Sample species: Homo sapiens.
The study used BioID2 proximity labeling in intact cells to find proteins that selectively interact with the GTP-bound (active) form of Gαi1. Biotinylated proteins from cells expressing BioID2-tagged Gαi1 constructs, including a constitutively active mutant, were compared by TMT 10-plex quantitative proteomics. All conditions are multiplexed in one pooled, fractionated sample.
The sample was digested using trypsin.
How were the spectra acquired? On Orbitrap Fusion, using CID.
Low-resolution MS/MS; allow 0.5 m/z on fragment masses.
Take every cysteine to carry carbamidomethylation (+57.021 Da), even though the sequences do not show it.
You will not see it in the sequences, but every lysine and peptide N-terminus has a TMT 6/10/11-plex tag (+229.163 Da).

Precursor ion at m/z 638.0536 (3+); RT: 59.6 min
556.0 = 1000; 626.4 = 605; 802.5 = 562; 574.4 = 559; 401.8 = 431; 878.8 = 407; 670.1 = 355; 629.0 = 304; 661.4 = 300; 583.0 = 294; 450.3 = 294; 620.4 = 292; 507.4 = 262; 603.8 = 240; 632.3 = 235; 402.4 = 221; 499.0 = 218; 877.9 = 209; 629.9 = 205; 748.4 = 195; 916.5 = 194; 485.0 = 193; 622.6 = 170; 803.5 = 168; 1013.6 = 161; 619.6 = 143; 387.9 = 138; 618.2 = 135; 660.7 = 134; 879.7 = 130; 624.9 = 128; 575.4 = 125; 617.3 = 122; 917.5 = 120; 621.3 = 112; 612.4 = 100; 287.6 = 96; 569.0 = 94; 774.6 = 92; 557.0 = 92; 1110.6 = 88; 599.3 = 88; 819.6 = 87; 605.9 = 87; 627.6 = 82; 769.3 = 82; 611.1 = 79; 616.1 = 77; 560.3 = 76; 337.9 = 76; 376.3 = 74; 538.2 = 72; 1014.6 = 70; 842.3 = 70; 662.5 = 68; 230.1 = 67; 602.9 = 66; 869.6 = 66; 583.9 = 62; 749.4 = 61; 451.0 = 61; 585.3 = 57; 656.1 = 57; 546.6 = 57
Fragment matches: 337.9 (b2++); 376.3 (y1); 401.8 (b3++); 499.0 (b5++ or y8-NH3++); 507.4 (y8++); 556.0 (y9++); 574.4 (y3); 575.4 (y3 M+1); 583.0 (b7++); 611.1 (y10-H2O++); 617.3 (b8-H2O++); 626.4 (b8++); 632.3 (prec-H2O+++); 661.4 (y4); 662.5 (y4 M+1); 670.1 (b9++); 748.4 (y5); 749.4 (y5 M+1); 774.6 (a3); 802.5 (b3); 803.5 (b3 M+1); 819.6 (y6); 916.5 (y7); 917.5 (y7 M+1); 1013.6 (y8); 1014.6 (y8 M+1); 1110.6 (y9)
Proposed peptide: SKQPPPASSPTK
Confidence in the match: near certain
Formula: C77[13C]12H149N18[15N]3O24; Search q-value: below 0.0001; Source protein: Beta/gamma crystallin domain-containing protein 1 (CRYBG1, Q9Y4K1); Protein positions: 503-514; Organism: Homo sapiens